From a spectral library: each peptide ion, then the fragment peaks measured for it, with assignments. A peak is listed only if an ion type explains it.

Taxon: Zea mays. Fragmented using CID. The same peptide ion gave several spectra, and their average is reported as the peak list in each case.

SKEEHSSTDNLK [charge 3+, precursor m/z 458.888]
  260.193 = 11.2 [y2]
  374.235 = 23.8 [y3]
  444.202 = 11.0 [internal TDNL]
  451.214 = 13.2 [y8^2]
  489.265 = 14.6 [y4]
  501.202 = 30.2 [b9^2]
  549.219 = 11.9 [b10-H2O^2]
  571.249 = 50.0 [y10-H2O^2]
  580.258 = 57.8 [y10^2]
  583.276 = 14.8 [a5]
  590.306 = 26.3 [y5]
  611.275 = 10.3 [b5]
  635.793 = 18.1 [y11-NH3^2]
  644.303 = 14.8 [y11^2]
  677.335 = 59.5 [y6]
  764.370 = 100.0 [y7]
  785.329 = 5.7 [b7]
  1115.448 = 28.0 [b10]
Certainty: firm, 99%

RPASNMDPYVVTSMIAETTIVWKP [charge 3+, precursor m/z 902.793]
  244.161 = 45.9 [y2]
  315.175 = 37.4 [internal WK]
  414.242 = 20.4 [internal VWK]
  430.238 = 51.1 [y3]
  516.724 = 26.0 [b9^2]
  529.305 = 71.0 [y4]
  566.257 = 78.0 [b10^2]
  615.791 = 71.7 [b11^2]
  642.388 = 33.1 [y5]
  657.309 = 45.5 [b6]
  666.314 = 55.1 [b12^2]
  700.824 = 100.0 [b13-H2O^2]
  709.830 = 30.6 [b13^2]
  743.435 = 32.9 [y6]
  766.344 = 69.5 [b14-H2O^2]
  772.329 = 61.4 [b7]
  775.349 = 29.3 [b14^2]
  831.890 = 59.9 [b15^2]
  844.480 = 42.0 [y7]
  867.409 = 40.6 [b16^2]
  931.930 = 29.4 [b17^2]
  973.523 = 60.8 [y8]
  982.452 = 24.2 [b18^2]
  1023.971 = 35.4 [b19-H2O^2]
  1032.443 = 50.7 [b9]
  1044.558 = 88.0 [y9]
  1080.512 = 44.6 [b20-H2O^2]
  1089.515 = 21.4 [b20^2]
  1131.512 = 51.9 [b10]
  1139.052 = 51.0 [b21^2]
  1157.642 = 41.6 [y10]
  1230.579 = 23.0 [b11]
  1232.089 = 33.8 [b22^2]
Certainty: good, 95%
Runners-up: PRASNMDPYVVTSMIAETTIVWKP (speculative, 5%)